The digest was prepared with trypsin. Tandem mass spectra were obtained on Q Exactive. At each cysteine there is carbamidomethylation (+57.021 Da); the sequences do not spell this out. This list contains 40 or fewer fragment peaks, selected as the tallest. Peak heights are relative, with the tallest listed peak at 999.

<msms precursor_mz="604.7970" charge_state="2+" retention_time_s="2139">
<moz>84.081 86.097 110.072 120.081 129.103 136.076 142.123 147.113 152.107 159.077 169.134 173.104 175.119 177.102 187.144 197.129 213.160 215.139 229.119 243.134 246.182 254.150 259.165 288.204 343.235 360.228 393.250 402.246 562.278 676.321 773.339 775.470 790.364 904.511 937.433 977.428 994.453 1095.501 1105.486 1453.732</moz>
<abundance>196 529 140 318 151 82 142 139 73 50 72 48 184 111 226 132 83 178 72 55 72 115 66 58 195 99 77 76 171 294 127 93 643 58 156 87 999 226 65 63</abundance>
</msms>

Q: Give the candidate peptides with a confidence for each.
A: LTGFNNCNIR
Estimated confidence: confident, 99%

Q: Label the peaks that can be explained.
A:
175.119: y1
288.204: y2
402.246: y3
562.278: y4
676.321: y5
790.364: y6
937.433: y7
994.453: y8
1095.501: y9
215.139: b2
773.339: y6-17
977.428: y8-17
197.129: b2-18
254.150: b3-18
187.144: a2
159.077: int TG
86.097: imm. L/I
120.081: imm. F

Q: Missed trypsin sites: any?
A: None present.

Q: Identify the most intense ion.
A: The ion at m/z 994.453 is y8, corresponding to the last 8 residues (GFNNCNIR), charge 1+.

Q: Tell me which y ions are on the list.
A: y1, y2, y3, y4, y5, y6, y7, y8 and y9.

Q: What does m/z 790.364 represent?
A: m/z 790.364 is identified as y6, representing the last 6 residues (NNCNIR), charge 1+.